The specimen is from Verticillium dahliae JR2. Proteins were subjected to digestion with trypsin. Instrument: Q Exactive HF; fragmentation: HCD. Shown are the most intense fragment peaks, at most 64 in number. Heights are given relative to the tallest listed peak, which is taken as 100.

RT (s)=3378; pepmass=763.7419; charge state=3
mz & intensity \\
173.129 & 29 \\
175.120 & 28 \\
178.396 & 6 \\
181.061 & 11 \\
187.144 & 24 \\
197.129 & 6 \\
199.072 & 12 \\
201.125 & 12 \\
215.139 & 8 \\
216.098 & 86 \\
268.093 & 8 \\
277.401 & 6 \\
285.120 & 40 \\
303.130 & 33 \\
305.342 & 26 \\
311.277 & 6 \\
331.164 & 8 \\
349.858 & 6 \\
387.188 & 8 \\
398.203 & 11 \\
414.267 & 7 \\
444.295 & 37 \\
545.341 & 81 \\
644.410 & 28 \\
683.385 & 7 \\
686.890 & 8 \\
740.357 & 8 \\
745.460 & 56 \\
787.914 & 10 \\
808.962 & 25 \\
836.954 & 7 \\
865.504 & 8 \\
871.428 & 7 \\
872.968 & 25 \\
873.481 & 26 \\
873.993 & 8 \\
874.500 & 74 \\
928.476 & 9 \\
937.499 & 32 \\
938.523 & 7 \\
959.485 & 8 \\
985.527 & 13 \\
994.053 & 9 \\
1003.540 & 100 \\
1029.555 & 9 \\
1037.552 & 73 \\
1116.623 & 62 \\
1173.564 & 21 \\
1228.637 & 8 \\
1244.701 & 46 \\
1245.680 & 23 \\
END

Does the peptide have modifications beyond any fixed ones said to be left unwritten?
None to report.

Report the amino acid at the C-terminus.
Arginine (R)

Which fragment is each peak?
y1 (175.120), y4 (444.295), y5 (545.341), y6 (644.410), y7 (745.460), y8 (874.500), y9 (1003.540), y10 (1116.623), y11 (1244.701), y12^2+ (686.890), y14^2+ (787.914), y16^2+ (872.968), y17^2+ (937.499), y18^2+ (994.053), y19^2+ (1037.552), b2 (216.098), b3 (303.130), b11 (1173.564), y9-H2O (985.527), y17-H2O^2+ (928.476), b2-NH3 (199.072), b3-H2O (285.120), b4-H2O (398.203), internal SL-CO (173.129), internal SL (201.125), internal SDK (331.164), internal SLEG (387.188)

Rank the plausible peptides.
SQSLEGLSDKQIEETVTGLVR (confidence 90%)

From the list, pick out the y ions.
y1, y4, y5, y6, y7, y8, y9, y10, y11, y12, y14, y16, y17, y18 and y19.